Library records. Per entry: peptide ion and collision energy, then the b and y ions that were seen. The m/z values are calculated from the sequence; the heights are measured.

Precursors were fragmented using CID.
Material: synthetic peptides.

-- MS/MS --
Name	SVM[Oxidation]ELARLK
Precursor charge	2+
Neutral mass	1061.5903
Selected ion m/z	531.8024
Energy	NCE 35
mz	height	ion
187.108	64	b2
244.171	2	y4^2
260.197	52	y2
300.713	5	y5^2
334.143	36	b3
365.235	13	y6^2
402.208	82	b7^2
416.298	152	y3
438.752	999	y7^2
458.750	28	b8^2
463.186	67	b4
487.335	306	y4
488.286	124	y8^2
576.270	35	b5
600.419	207	y5
647.307	15	b6
729.462	237	y6
803.408	108	b7
876.497	173	y7
916.492	178	b8

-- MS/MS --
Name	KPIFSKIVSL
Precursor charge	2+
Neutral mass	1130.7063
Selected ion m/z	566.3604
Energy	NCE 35
mz	height	ion
219.134	536	y2
226.155	235	b2
280.194	5	y5^2
287.173	3	b5^2
318.202	123	y3
339.239	255	b3
351.221	15	b6^2
397.245	7	y7^2
407.763	48	b7^2
431.286	38	y4
457.297	801	b8^2
486.307	575	b4
500.813	668	b9^2
502.313	999	y9^2
559.381	93	y5
573.340	190	b5
646.413	276	y6
701.434	254	b6
793.482	813	y7
814.519	455	b7
906.566	414	y8
913.587	795	b8
1000.619	50	b9
1003.619	864	y9

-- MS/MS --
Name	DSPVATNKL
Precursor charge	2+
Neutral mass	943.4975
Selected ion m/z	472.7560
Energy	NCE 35
mz	height	ion
203.066	42	b2
260.197	15	y2
300.119	8	b3
323.200	1	y6^2
371.727	999	y7^2
374.240	36	y3
399.187	74	b4
407.209	77	b8^2
415.243	62	y8^2
475.287	1	y4
546.325	148	y5
571.272	33	b6
645.393	28	y6
685.315	10	b7
742.446	123	y7
813.410	86	b8
829.478	1	y8

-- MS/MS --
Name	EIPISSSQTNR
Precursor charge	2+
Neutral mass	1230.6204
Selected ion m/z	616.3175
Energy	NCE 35
mz	height	ion
175.119	2	y1
243.134	16	b2
289.162	9	y2
303.154	1	y5^2
340.187	3	b3
390.186	22	y7^2
390.210	22	y3
453.271	7	b4
495.254	999	y9^2
518.268	12	y4
540.303	9	b5
551.796	3	y10^2
605.300	26	y5
627.335	2	b6
692.332	39	y6
714.367	2	b7
779.364	91	y7
842.425	6	b8
892.448	7	y8
943.473	4	b9
989.501	85	y9
1057.516	3	b10
1102.585	1	y10

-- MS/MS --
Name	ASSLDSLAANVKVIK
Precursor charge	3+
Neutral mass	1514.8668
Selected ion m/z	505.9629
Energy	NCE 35
mz	height	ion
147.113	2	y1
159.076	51	b2
180.136	1	y3^2
244.184	2	y4^2
246.108	7	b3
260.197	1	y2
350.739	10	y6^2
359.193	18	b4
359.265	18	y3
386.258	24	y7^2
421.777	47	y8^2
474.219	21	b5
478.319	43	y9^2
487.360	29	y4
521.835	112	y10^2
561.251	4	b6
579.312	394	b12^2
579.348	394	y11^2
586.429	3	y5
635.890	235	y12^2
674.336	5	b7
679.406	999	y13^2
685.388	9	b14^2
700.472	5	y6
722.922	199	y14^2
745.373	2	b8
771.509	8	y7
816.410	1	b9
842.546	2	y8
930.453	1	b10
1029.521	1	b11
1042.662	1	y10

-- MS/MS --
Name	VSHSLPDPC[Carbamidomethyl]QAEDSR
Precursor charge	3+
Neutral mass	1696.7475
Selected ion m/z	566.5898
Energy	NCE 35
mz	height	ion
175.119	10	y1
187.108	3	b2
189.093	2	y3^2
253.614	2	y4^2
262.151	183	y2
289.132	17	y5^2
311.171	5	b6^2
324.167	15	b3
353.162	83	y6^2
368.685	59	b7^2
377.178	124	y3
411.199	25	b4
417.211	25	b8^2
433.177	9	y7^2
481.703	999	y8^2
497.227	281	b9^2
506.221	436	y4
524.283	194	b5
539.217	46	y9^2
561.256	11	b10^2
577.258	410	y5
587.743	281	y10^2
596.774	371	b11^2
621.336	22	b6
644.285	23	y11^2
661.296	114	b12^2
705.316	374	y6
718.809	180	b13^2
736.362	687	b7
756.331	2	y13^2
762.325	26	b14^2
833.415	17	b8
865.347	35	y7
962.400	43	y8
993.446	65	b9
1077.427	6	y9
1121.504	7	b10

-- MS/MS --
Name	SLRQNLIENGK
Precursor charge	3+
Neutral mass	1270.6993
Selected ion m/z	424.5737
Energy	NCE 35
mz	height	ion
147.113	6	y1
179.116	1	b3^2
201.123	33	b2
204.134	7	y2
224.114	5	y4^2
243.145	16	b4^2
280.656	94	y5^2
300.167	34	b5^2
318.177	33	y3
337.198	45	y6^2
356.709	875	b6^2
394.219	20	y7^2
413.251	410	b7^2
447.220	667	y4
458.248	22	y8^2
477.772	16	b8^2
485.283	26	b4
534.793	8	b9^2
536.299	150	y9^2
560.304	999	y5
563.304	21	b10^2
592.841	9	y10^2
599.326	95	b5
673.388	27	y6
712.410	160	b6
787.431	3	y7
825.494	2	b7
954.537	1	b8

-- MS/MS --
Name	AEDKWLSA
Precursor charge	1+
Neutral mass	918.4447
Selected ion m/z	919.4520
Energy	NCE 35
mz	height	ion
316.114	8	b3
444.209	154	b4
476.250	10	y4
604.345	32	y5
630.288	380	b5
719.372	153	y6
743.372	999	b6
830.404	597	b7
848.415	25	y7

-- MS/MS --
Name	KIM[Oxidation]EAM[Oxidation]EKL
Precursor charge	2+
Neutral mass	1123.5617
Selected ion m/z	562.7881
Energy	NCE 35
mz	height	ion
242.186	78	b2
260.197	213	y2
268.641	4	y4^2
295.154	19	b5^2
304.160	8	y5^2
368.672	24	b6^2
368.681	24	y6^2
389.222	221	b3
389.239	221	y3
433.193	88	b7^2
442.199	116	y7^2
497.241	381	b8^2
498.741	426	y8^2
518.264	250	b4
536.275	117	y4
589.301	218	b5
607.312	238	y5
736.337	601	b6
736.355	601	y6
865.379	999	b7
883.390	401	y7
993.474	85	b8
996.474	324	y8

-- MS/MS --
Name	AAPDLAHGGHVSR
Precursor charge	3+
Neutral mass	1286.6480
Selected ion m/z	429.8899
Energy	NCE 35
mz	height	ion
143.081	43	b2
175.119	1	y1
181.113	1	y3^2
240.134	2	b3
249.643	3	y4^2
262.151	3	y2
278.154	1	y5^2
306.664	6	y6^2
338.674	1	b7^2
355.161	2	b4
361.219	4	y3
375.194	7	y7^2
410.712	21	y8^2
464.225	3	b10^2
467.254	35	y9^2
468.245	3	b5
498.278	1	y4
513.759	2	b11^2
524.768	30	y10^2
539.282	3	b6
555.300	1	y5
557.275	2	b12^2
573.294	999	y11^2
608.813	5	y12^2
612.321	3	y6
676.341	2	b7
733.363	1	b8
749.380	1	y7
790.384	1	b9
820.417	1	y8
933.501	1	y9

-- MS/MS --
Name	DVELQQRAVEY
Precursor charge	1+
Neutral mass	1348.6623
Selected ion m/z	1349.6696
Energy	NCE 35
mz	height	ion
410.192	1	y3
457.229	10	b4
481.229	3	y4
585.288	8	b5
637.330	14	y5
713.346	11	b6
765.389	19	y6
869.448	84	b7
893.448	19	y7
940.485	31	b8
1006.532	385	y8
1039.553	52	b9
1135.574	27	y9
1168.596	379	b10
1234.643	999	y10

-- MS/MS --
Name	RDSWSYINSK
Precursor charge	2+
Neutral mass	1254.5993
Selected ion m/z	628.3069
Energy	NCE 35
mz	height	ion
234.145	209	y2
272.135	103	b2
316.643	56	b5^2
348.188	342	y3
356.187	12	y6^2
359.167	48	b3
398.175	29	b6^2
449.227	11	y7^2
454.717	54	b7^2
461.272	181	y4
492.743	11	y8^2
545.247	121	b4
550.256	5	y9^2
555.254	80	b9^2
624.335	3	y5
632.279	31	b5
711.367	107	y6
795.342	609	b6
897.446	42	y7
908.426	999	b7
984.479	154	y8
1022.469	599	b8
1099.505	50	y9
1109.501	296	b9

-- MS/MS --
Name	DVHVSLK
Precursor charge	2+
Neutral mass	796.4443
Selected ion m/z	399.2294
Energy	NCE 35
mz	height	ion
147.113	65	y1
215.103	82	b2
260.197	21	y2
269.635	1	b5^2
292.182	999	y5^2
326.177	1	b6^2
341.716	529	y6^2
347.229	236	y3
352.162	198	b3
446.297	287	y4
451.230	77	b4
538.262	37	b5
583.356	582	y5
651.346	49	b6
682.425	1	y6

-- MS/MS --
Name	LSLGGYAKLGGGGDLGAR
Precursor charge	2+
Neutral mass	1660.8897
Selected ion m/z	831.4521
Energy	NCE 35
mz	height	ion
246.156	12	y2
303.178	25	y3
314.207	9	b3
371.229	13	b4
380.191	8	y9^2
416.262	464	y4
428.250	20	b5
452.269	15	b9^2
500.780	64	y11^2
509.290	22	b11^2
531.289	128	y5
536.299	42	y12^2
566.311	10	b13^2
588.310	47	y6
591.314	29	b6
617.831	98	y13^2
623.825	38	b14^2
645.331	147	y7
646.341	64	y14^2
662.351	59	b7
674.852	268	y15^2
680.367	23	b15^2
702.353	290	y8
708.878	74	b16^2
731.394	339	y16^2
744.396	61	b17^2
759.374	999	y9
774.910	278	y17^2
790.446	211	b8
872.458	757	y10
903.530	329	b9
960.551	133	b10
1000.553	404	y11
1017.573	50	b11
1071.591	330	y12
1074.594	60	b12
1131.616	55	b13
1234.654	109	y13
1246.643	413	b14
1291.675	59	y14
1348.697	98	y15
1359.727	45	b15
1416.748	26	b16
1461.781	17	y16
1487.785	58	b17
1548.813	4	y17